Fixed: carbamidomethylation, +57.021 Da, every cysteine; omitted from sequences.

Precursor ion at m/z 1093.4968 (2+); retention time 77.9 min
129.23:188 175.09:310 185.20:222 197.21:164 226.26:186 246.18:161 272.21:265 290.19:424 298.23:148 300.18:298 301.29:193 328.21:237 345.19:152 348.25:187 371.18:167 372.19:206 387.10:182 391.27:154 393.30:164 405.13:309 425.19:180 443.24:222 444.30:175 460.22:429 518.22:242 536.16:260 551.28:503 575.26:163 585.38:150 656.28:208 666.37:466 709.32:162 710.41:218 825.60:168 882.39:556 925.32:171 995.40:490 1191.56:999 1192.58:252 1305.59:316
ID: MGTMDPTFNPVITDDSAAFR [0.98]
Modifications: none
Chemical formula: C94H144N24O32S2
Explained intensity: 49%
Neutral mass: 2184.979 Da
Order not shown by the fragments: M1-T3, M4-D5, P6-F8, P10-I12, T13-D14, S16-A17, A18-F19
Ions assigned:
129.23 188 unassigned
175.09 310 y1
185.20 222 unassigned
197.21 164 unassigned
226.26 186 unassigned
246.18 161 unassigned
272.21 265 b3-H2O
290.19 424 b3
298.23 148 unassigned
300.18 298 unassigned
301.29 193 unassigned
328.21 237 unassigned
345.19 152 unassigned
348.25 187 unassigned
371.18 167 unassigned
372.19 206 unassigned
387.10 182 unassigned
391.27 154 unassigned
393.30 164 y3
405.13 309 unassigned
425.19 180 unassigned
443.24 222 unassigned
444.30 175 unassigned
460.22 429 unassigned
518.22 242 b5-H2O
536.16 260 b5
551.28 503 y5
575.26 163 unassigned
585.38 150 unassigned
656.28 208 unassigned
666.37 466 y6
709.32 162 unassigned
710.41 218 unassigned
825.60 168 unassigned
882.39 556 y8
925.32 171 unassigned
995.40 490 b9 or y9
1191.56 999 y11
1192.58 252 y11 iso1
1305.59 316 y12

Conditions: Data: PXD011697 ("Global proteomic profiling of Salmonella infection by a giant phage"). Source species: Salmonella phage SPN3US. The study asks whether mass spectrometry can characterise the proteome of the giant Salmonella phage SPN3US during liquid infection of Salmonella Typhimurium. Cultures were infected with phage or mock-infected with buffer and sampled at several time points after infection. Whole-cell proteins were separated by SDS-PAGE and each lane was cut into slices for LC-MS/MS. Experimental condition: material: cells; medium: M9CA medium with glucose. Proteins were cut into peptides with trypsin. Acquisition instrument: Orbitrap Fusion Lumos. MS2 resolution: low (0.5 m/z tolerance).